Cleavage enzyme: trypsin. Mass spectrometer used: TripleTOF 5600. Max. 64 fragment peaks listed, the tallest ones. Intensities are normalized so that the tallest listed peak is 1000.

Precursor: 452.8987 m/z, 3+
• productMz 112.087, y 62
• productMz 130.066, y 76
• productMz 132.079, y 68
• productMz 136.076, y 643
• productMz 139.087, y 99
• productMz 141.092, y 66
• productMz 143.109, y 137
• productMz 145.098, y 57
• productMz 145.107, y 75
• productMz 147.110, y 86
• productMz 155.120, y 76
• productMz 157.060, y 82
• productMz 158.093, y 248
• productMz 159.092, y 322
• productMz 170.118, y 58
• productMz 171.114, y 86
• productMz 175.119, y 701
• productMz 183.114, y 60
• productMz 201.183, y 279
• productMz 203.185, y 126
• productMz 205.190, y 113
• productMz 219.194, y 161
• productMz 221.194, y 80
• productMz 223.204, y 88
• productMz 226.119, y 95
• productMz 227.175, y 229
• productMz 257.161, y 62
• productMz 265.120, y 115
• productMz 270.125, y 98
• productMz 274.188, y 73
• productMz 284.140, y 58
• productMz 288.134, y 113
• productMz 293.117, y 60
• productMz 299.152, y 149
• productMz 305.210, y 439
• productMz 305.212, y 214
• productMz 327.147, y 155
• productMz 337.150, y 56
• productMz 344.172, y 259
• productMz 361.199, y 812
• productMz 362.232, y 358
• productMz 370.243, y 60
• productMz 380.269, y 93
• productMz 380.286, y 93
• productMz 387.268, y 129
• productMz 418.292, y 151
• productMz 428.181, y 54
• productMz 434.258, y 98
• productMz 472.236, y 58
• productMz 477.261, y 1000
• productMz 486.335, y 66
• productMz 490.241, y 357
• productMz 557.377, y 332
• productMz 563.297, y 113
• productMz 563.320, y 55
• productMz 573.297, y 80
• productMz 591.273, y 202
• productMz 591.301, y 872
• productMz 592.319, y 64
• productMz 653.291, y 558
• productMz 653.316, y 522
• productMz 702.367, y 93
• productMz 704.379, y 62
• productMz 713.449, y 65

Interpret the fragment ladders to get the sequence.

The precursor at m/z 452.8987, charge 3+, has a neutral mass of 1355.674 Da.

Start at 19.018 (water plus a proton) and follow the y series from the C-terminus:
y1 175.119: +156.101 = R
y2 361.199: +186.080 = W
y3 490.241: +129.042 = E
y4 653.316: +163.075 = Y
From the end of the y ladder to the whole peptide (MH+): 703.37 = residues not identified by this step

We read the b series from the N-terminus, starting from a proton (1.007):
b1 362.232: +361.225 = G with the terminal +304.21
b2 477.261: +115.029 = D
b3 591.301: +114.040 = N
b4 704.379: +113.078 = L/I

The matching sequence is [+304.2054]-GDNIYEWR, which has a calculated mass of 1355.678 Da. The mass differences alone cannot distinguish L from I.

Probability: 99%
Peak annotations: 477.261 b2+; 591.301 b3+; 361.199 y2+; 175.119 y1+; 136.076 imm(Y); 653.316 y4+; 362.232 b1+; 490.241 y3+; 159.092 imm(W); 344.172 y2-NH3+; 158.093 y1-NH3+; 305.212 cleaved tag; 573.297 b3-H2O+; 704.379 b4+; 112.087 imm(R-NH3); 472.236 y3-H2O+; 563.320 a3+